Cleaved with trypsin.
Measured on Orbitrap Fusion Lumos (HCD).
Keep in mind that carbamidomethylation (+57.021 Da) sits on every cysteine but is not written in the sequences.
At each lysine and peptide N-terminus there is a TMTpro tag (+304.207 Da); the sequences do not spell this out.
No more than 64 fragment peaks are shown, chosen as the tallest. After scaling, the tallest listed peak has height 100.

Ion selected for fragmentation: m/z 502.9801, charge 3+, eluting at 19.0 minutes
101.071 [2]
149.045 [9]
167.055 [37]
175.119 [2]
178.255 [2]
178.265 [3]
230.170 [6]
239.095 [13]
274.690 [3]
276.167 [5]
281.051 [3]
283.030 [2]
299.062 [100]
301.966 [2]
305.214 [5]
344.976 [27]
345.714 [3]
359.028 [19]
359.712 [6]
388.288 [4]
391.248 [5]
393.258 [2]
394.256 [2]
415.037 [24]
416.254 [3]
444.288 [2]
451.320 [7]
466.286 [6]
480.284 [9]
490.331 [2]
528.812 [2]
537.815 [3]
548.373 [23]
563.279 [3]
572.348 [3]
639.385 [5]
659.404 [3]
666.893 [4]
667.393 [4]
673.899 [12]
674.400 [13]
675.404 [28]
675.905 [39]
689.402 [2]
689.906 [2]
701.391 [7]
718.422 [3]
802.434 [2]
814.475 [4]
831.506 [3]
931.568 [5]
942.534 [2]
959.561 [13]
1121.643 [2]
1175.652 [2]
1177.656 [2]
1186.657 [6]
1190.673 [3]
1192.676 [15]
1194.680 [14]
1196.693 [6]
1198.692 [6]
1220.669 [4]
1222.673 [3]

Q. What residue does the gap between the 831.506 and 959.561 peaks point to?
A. Difference 128.055, in line with glutamine (Q) (residue mass 128.059).

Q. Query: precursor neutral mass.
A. 1505.918 Da, found by subtracting 1.00728 from the m/z and multiplying the difference by 3.

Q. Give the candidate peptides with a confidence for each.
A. RQELQPK
Match probability: 95%

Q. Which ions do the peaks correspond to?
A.
101.071  Q immonium
274.690  y2++
305.214  whole tag
359.712  b3++
416.254  b4++
451.320  y1
480.284  b5++
528.812  b6++
548.373  y2
572.348  b2-NH3
659.404  y3-NH3
701.391  b3-NH3
718.422  b3
814.475  b4-NH3
831.506  b4
931.568  a5
942.534  b5-NH3
959.561  b5

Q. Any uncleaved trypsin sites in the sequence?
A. 1, C-terminal to R1.

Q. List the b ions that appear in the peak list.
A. b3, b4, b5 and b6.